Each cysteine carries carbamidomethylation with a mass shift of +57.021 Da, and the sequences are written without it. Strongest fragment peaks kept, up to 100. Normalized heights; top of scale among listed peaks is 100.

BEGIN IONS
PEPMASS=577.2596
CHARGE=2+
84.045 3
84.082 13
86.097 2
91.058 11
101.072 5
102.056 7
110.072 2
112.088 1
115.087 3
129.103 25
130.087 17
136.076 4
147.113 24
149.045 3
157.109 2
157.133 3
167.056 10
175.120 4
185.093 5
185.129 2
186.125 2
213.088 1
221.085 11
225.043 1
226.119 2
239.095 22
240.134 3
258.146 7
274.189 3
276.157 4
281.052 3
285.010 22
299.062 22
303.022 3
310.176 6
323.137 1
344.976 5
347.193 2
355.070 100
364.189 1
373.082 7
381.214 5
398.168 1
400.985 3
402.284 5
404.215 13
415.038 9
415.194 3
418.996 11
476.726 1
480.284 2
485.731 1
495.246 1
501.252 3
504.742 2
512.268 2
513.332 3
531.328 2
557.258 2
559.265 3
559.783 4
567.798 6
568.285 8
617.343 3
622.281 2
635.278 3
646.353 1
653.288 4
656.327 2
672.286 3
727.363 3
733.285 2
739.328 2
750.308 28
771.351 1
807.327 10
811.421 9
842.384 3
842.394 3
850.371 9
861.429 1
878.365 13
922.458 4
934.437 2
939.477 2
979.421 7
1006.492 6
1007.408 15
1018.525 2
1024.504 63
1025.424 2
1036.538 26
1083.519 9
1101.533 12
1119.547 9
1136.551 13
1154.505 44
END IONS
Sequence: REEYGN[Deamidated]GAEK 99%
Modified residues: deamidation on N6
Chemical formula: C47H72N14O20
Monoisotopic mass: 1152.5047 Da
Share of listed intensity explained: 26%
Cleavages seen: 6 of 9
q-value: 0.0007
Fragment ions: 84.05 Imm-E-18, 84.08 Imm-K-17, 102.06 Imm-E, 112.09 Imm-R-17, 129.10 y1-18, 130.09 y1-17, 136.08 Imm-Y, 147.11 y1, 258.15 y2-18, 276.16 y2, 347.19 y3, 398.17 b3-17, 404.22 y4, 415.19 b3, 635.28 b5, 733.29 b6-17, 739.33 y7, 750.31 b6, 807.33 b7, 850.37 a8, 878.37 b8, 1007.41 b9

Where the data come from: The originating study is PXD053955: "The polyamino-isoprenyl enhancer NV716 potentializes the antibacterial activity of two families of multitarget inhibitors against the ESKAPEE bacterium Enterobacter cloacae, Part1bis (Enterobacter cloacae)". The sample derives from Enterobacter cloacae. Proteolytic enzyme: trypsin. Instrument for these spectra: Q Exactive Plus. The software merged each recognised isotope cluster into one peak at charge 1.